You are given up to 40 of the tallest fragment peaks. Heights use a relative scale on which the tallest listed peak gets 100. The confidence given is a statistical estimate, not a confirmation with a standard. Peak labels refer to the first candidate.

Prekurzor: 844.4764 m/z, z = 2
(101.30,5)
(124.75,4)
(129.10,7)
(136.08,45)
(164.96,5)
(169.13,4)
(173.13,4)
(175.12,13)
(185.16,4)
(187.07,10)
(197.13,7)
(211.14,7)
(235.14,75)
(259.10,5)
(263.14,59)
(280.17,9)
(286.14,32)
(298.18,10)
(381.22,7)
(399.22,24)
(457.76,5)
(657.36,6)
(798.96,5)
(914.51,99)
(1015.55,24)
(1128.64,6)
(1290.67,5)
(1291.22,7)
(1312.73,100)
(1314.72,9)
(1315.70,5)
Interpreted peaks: 175.12 is y1 +R, 914.51 is y8, 457.76 is y8++, 1015.55 is y9 +T, 1128.64 is y10 +L, 1312.73 is y12 +PS, 263.14 is b2 +YV, 1315.70 is b12, 235.14 is a2, 211.14 is internal-LP, 280.17 is internal-LPS-H2O, 298.18 is internal-LPS, 399.22 is internal-PSLT, 136.08 is imm(Y)
ID: YVLPSLTPLMAEVVR
Estimated probability: 0.99
Modified residues: none; Elemental formula: C78H130N18O21S; Calculated monoisotopic mass: 1686.9379 Da; Precursor error: +0.2 ppm; Matched intensity: 79%; Bonds covered: 7 of 14; Species: Trypanosoma brucei; Observed mass: 1686.938 Da; Order taken from the database: Y1-V2, P4-S5, P8-E12

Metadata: Sample species: Trypanosoma brucei. Experimental condition: material: cells; time: bloodstream form. The enzyme used for digestion was trypsin. Spectrometer: Q Exactive. Note that fragments of known charge are reported as if singly charged.